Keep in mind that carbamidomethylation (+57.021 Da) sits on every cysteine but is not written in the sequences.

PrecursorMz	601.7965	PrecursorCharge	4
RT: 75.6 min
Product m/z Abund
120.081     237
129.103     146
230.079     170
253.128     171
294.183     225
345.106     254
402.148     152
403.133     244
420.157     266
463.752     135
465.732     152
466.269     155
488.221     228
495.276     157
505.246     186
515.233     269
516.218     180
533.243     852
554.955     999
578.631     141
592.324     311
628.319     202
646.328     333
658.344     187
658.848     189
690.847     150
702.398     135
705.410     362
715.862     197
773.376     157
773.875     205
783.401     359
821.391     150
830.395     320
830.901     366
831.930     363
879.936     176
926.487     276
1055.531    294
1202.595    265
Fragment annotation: {"294.183": "y2", "466.269": "y4", "702.398": "y6", "926.487": "y8", "463.752": "y8++", "1055.531": "y9", "658.344": "y11++", "715.862": "y12++", "773.376": "y13++", "830.395": "y14++", "879.936": "y15++", "420.157": "b4", "533.243": "b5", "646.328": "b6", "129.103": "y1-H2O", "821.391": "y14-H2O++", "402.148": "b4-H2O", "403.133": "b4-NH3", "515.233": "b5-H2O", "516.218": "b5-NH3", "628.319": "b6-H2O", "505.246": "a5", "1202.595": "parent++", "230.079": "ND internal", "345.106": "NDD internal", "120.081": "Imm-F", "658.848": "y11++ M+1", "773.875": "y13++ M+1", "830.901": "y14++ M+1"}
Sequences that fit:
#1 QGSM(ox)ILVNDDLFESHVHTAFK - 99%
Modifications: oxidation on M4; Formula: C106H162N28O34S; Precursor mass error: +1.7 ppm; Protein: Arginine decarboxylase (TGME49_280700, A0A125YK43); Residues: 751-771; Precursor neutral mass: 2403.157 Da; Order not fixed by the main ion series: Q1-M4, L11-F12, S14-H15, V16-H17, T18-A19, F20-K21

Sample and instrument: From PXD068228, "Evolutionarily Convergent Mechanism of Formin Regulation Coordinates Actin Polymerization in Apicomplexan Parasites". In terms of species, the sample is from Toxoplasma gondii ME49. Experimental condition: strain: ME49; extract: in-gel tryptic digest. The sample was digested using trypsin. Data acquired on Orbitrap Eclipse.